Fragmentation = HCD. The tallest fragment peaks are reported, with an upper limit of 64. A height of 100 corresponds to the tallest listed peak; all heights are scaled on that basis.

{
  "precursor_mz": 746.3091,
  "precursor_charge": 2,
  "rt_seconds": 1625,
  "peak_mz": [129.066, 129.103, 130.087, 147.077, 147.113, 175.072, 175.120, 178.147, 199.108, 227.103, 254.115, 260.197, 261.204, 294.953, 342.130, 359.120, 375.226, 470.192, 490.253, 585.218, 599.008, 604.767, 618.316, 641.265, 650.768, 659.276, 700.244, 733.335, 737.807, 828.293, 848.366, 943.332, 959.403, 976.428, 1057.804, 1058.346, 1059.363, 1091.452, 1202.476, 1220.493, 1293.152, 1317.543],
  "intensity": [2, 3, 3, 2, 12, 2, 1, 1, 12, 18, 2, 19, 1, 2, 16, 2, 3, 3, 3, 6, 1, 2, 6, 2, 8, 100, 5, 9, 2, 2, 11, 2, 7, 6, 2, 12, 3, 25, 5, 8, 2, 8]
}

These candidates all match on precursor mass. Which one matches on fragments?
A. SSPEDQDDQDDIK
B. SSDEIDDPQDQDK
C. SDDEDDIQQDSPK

Choice A, SSPEDQDDQDDIK.

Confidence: secure
Annotation: 147.113: y1, 260.197: y2, 375.226: y3, 490.253: y4, 618.316: y5, 733.335: y6, 848.366: y7, 976.428: y8, 1091.452: y9, 1220.493: y10, 1317.543: y11, 659.276: y11++, 175.072: b2, 129.103: y1-H2O, 130.087: y1-NH3, 959.403: y8-NH3, 1202.476: y10-H2O, 650.768: y11-NH3++, 254.115: b3-H2O, 147.077: a2, 199.108: internal PE-CO, 227.103: internal PE, 342.130: internal PED, 359.120: internal DQD, 470.192: internal PEDQ, 585.218: internal PEDQD, 700.244: internal PEDQDD